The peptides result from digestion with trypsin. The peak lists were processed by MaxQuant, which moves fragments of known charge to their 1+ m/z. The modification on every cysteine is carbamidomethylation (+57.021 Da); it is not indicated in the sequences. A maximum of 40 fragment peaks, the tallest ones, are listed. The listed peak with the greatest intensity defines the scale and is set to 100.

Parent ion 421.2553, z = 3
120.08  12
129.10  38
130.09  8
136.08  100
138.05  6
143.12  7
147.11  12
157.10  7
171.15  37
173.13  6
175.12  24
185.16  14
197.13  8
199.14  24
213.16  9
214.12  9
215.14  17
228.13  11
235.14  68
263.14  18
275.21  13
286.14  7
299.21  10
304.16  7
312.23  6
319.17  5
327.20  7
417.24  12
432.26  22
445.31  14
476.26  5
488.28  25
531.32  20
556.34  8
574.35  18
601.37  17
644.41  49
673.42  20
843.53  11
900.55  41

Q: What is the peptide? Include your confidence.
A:
* VYVGGLVEGIKK (99%)

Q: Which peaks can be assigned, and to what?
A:
136.08  Y immonium
235.14  a2
900.55  y9
129.10  y1-18
673.42  y6
263.14  b2
574.35  y5
445.31  y4
185.16  int. LV-28
275.21  y2
147.11  y1
843.53  y8
228.13  int. GGL
299.21  int. GIK
213.16  int. LV
214.12  int. VGG
130.09  y1-17
556.34  y5-18
327.20  int. VGGL
157.10  int. VG

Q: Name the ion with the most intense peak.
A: The peak at m/z 136.08 belongs to Y immonium, i.e. the immonium ion of tyrosine.

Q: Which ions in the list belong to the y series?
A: y1, y2, y4, y5, y6, y8 and y9.